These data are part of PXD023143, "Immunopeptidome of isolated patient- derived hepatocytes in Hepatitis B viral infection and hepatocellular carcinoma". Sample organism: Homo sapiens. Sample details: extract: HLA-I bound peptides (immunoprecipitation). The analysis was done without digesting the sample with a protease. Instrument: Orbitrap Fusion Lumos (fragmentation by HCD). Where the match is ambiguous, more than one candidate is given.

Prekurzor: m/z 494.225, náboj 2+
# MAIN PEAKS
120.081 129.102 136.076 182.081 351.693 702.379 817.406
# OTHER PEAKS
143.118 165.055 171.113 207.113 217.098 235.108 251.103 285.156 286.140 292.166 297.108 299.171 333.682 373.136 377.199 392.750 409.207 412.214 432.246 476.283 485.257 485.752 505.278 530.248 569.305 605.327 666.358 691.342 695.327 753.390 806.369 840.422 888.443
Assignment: YKAAAGEDY (99%)
Molecular formula: C44H62N10O16
Calculated mass: 986.4345 Da
Protein match: Tryptophan--tRNA ligase, cytoplasmic (WARS1, P23381)
Location: 50-58
Taxon: Homo sapiens
Measured neutral mass: 986.435 Da
Stretches of unproven order: Y1-K2, G6-E7
Peak annotations:
182.081 → y1
297.108 → y2
292.166 → b2
505.278 → b5
691.342 → b7
806.369 → b8
136.076 → immonium Y
Another precursor seems to contribute: VADPETRTV, 2+, precursor 494.26. Ions: b2 171.113, b3 286.140, y4 476.283, y5 605.327, y6 702.379, y7 817.406, y8 888.443